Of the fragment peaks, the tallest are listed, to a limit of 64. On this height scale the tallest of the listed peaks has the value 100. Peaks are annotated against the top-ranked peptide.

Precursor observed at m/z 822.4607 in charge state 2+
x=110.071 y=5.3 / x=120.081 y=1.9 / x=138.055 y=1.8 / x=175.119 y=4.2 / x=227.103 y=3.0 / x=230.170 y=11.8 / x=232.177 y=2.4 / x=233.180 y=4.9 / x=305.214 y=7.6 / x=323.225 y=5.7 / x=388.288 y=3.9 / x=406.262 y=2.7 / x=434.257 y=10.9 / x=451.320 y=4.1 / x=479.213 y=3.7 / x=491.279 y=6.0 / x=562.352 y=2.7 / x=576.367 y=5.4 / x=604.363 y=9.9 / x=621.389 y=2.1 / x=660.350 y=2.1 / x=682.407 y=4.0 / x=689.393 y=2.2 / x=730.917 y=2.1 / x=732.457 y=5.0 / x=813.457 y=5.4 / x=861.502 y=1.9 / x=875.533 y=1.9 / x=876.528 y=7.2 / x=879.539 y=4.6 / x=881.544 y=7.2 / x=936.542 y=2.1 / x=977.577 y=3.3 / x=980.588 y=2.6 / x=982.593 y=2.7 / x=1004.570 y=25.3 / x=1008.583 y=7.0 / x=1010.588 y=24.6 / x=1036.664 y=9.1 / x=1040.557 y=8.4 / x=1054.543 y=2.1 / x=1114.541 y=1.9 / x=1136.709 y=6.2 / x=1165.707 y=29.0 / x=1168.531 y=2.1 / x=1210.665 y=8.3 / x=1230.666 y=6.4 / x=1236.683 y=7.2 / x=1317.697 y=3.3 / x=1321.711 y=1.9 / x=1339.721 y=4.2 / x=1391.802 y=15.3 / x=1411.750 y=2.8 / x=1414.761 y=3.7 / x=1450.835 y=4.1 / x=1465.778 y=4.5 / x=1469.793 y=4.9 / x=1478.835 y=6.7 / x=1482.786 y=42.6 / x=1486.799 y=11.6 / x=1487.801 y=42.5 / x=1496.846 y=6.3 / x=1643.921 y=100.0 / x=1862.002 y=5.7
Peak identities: y4 (479.213), y6 +K(+304.21)E (1040.557), y8 +GI (1210.665), b1 +(+304.21)-E (434.257), b2 +G (491.279), b3 +I (604.363), b4 +K(+304.21) (1036.664), b5 +E (1165.707), b7 +PE (1391.802), b8 +S (1478.835), b8-H2O^2+ (730.917), a1 (406.262), a3 (576.367), a8 (1450.835), precursor-H2O^2+ (813.457), precursor (1643.921), internal GIK(+304.21)E (732.457), immonium F (120.081), tag ion (305.214)
Interpretation: (+304.21)-EGIK(+304.21)EPESF
Conf.: 0.99
Mods: a TMTpro tag on the N-terminus and a TMTpro tag on K4; Chemical formula: C62[13C]14H120N12[15N]4O23; Mass error: +0.3 ppm; Bond coverage: 7 of 8; Source protein: Reticulon-4 (Rtn4, Q9JK11); Residues: 652-660; Termini: one end was not made by the enzyme; Stretches of unproven order: P6-E7

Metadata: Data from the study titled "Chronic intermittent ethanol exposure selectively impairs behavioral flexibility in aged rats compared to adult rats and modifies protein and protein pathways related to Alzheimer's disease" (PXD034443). The sample is from Rattus norvegicus. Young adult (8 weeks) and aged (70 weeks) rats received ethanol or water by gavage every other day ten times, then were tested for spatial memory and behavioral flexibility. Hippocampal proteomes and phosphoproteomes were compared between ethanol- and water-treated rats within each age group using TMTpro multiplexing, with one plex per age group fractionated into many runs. Sample details: material: hippocampus; time: young adult (8 weeks old at start); tmt mix: ethanol gavage and water gavage rats; fraction: 18. The protease used was trypsin. Run on Q Exactive HF.